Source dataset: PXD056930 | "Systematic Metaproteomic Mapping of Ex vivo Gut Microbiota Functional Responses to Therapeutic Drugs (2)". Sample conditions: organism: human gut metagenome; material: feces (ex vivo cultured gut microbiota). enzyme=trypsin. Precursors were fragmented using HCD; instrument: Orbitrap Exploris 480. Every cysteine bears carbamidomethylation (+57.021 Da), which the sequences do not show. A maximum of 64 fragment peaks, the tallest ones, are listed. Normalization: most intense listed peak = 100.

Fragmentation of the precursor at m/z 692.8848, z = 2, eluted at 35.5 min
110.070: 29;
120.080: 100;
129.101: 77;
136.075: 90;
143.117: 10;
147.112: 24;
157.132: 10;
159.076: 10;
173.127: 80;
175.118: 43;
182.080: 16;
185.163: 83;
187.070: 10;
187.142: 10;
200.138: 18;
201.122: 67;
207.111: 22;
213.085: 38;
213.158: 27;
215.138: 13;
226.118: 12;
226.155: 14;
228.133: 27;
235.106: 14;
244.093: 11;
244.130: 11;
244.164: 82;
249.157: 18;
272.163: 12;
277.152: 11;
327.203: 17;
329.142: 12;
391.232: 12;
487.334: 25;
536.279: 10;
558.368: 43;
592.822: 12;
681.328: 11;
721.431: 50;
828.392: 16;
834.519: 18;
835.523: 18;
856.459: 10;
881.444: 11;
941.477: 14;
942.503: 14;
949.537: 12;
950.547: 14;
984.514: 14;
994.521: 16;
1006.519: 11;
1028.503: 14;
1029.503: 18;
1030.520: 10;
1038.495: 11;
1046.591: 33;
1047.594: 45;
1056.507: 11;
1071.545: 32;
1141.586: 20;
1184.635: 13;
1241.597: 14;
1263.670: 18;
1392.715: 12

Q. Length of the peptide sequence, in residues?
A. It contains 13 residues.

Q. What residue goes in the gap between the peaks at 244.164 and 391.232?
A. Spacing 147.068 -> phenylalanine (F), residue mass 147.068.

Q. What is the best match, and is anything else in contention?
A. SLLSGAHNTLFPK
ID confidence: near certain, 99%

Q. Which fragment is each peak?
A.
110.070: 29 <Imm-H>;
120.080: 100 <Imm-F>;
129.101: 77 <y1-H2O>;
136.075: 90 <?>;
143.117: 10 <?>;
147.112: 24 <y1>;
157.132: 10 <?>;
159.076: 10 <?>;
173.127: 80 <a2>;
175.118: 43 <?>;
182.080: 16 <?>;
185.163: 83 <?>;
187.070: 10 <?>;
187.142: 10 <?>;
200.138: 18 <?>;
201.122: 67 <b2>;
207.111: 22 <?>;
213.085: 38 <?>;
213.158: 27 <?>;
215.138: 13 <?>;
226.118: 12 <?>;
226.155: 14 <y2-H2O>;
228.133: 27 <?>;
235.106: 14 <?>;
244.093: 11 <?>;
244.130: 11 <?>;
244.164: 82 <y2>;
249.157: 18 <?>;
272.163: 12 <?>;
277.152: 11 <?>;
327.203: 17 <?>;
329.142: 12 <?>;
391.232: 12 <y3>;
487.334: 25 <?>;
536.279: 10 <y10²⁺>;
558.368: 43 <?>;
592.822: 12 <y11²⁺>;
681.328: 11 <?>;
721.431: 50 <?>;
828.392: 16 <?>;
834.519: 18 <?>;
835.523: 18 <?>;
856.459: 10 <y7>;
881.444: 11 <b9>;
941.477: 14 <?>;
942.503: 14 <?>;
949.537: 12 <?>;
950.547: 14 <?>;
984.514: 14 <y9>;
994.521: 16 <b10>;
1006.519: 11 <?>;
1028.503: 14 <?>;
1029.503: 18 <?>;
1030.520: 10 <?>;
1038.495: 11 <?>;
1046.591: 33 <?>;
1047.594: 45 <?>;
1056.507: 11 <?>;
1071.545: 32 <y10>;
1141.586: 20 <b11>;
1184.635: 13 <y11>;
1241.597: 14 <?>;
1263.670: 18 <?>;
1392.715: 12 <?>

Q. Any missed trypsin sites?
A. No site was missed.

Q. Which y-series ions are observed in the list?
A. y1, y2, y3, y7, y9, y10 and y11.

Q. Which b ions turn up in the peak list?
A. b2, b9, b10 and b11.